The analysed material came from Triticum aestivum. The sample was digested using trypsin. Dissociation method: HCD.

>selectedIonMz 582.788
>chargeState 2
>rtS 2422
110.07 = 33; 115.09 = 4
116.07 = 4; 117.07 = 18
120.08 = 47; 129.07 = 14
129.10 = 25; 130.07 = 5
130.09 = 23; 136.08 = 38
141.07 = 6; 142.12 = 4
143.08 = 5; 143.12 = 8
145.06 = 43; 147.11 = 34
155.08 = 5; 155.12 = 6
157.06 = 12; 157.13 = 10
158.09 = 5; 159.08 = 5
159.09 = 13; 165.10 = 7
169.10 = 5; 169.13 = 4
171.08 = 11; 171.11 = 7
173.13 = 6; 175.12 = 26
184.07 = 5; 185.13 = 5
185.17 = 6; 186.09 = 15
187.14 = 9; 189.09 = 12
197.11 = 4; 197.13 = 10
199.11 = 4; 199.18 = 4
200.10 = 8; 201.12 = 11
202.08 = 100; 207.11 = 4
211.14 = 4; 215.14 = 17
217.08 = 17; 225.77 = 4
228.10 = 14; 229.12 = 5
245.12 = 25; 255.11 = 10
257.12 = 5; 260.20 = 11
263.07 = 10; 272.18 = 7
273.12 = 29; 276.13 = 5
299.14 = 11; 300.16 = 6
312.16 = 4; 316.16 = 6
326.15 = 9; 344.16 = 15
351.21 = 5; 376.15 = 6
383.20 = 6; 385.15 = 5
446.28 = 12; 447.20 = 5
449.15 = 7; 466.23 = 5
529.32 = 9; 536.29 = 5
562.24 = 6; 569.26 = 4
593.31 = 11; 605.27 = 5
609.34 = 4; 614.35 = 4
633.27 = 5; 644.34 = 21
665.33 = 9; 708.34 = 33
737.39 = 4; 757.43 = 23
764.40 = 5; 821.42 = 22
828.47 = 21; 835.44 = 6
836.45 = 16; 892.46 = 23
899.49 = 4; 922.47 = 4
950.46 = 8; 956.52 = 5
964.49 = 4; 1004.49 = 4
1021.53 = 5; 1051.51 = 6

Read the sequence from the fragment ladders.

The precursor appears at m/z 582.788 with charge 2+; its neutral mass is 1163.561 Da.

With water plus a proton (19.018) as the starting point, the y ladder from the C-terminus reads:
y1 147.11: +128.09 = K
y2 260.20: +113.09 = L/I
y3 446.28: +186.08 = W
y4 593.31: +147.03 = M(+15.99)
y5 708.34: +115.03 = D
y6 821.42: +113.08 = L/I
y7 892.46: +71.04 = A
Step from the last y ion to MH+: 272.11 = a stretch that the mass alone does not identify

The b ions, taken from the N-terminus, build up from a proton (1.007):
b2 145.06: +144.05 = possibly G + S
b3 202.08: +57.02 = G
b4 273.12: +71.04 = A
b5 344.16: +71.04 = A

Result: {144.05}GAALDM[Oxidation]WLK, incomplete where a mass is shown. Read L as L or I.

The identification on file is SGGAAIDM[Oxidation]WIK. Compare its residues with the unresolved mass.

- SG: calculated 144.053, observed 144.05
The peptide's calculated mass is 1163.564 Da.

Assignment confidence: high, 99%
Matched peaks:
mz,ion
202.08,b3
145.06,b2
147.11,y1
708.34,y5
273.12,b4
129.10,y1-H2O
245.12,a4
892.46,y7
757.43,y6-CH4SO
130.09,y1-NH3
821.42,y6
828.47,y7-CH4SO
644.34,y5-CH4SO
117.07,a2
344.16,b5
186.09,int GGA
159.09,W immonium
446.28,y3
593.31,y4
260.20,y2
255.11,b4-H2O
529.32,y4-CH4SO
326.15,b5-H2O
200.10,int GAA
449.15,int DM[Oxidation]W
300.16,int AID
376.15,int IDM[Oxidation]
316.16,a5
562.24,int IDM[Oxidation]W
184.07,b3-H2O
447.20,int M[Oxidation]WI
956.52,y9-CH4SO
257.12,int GGAA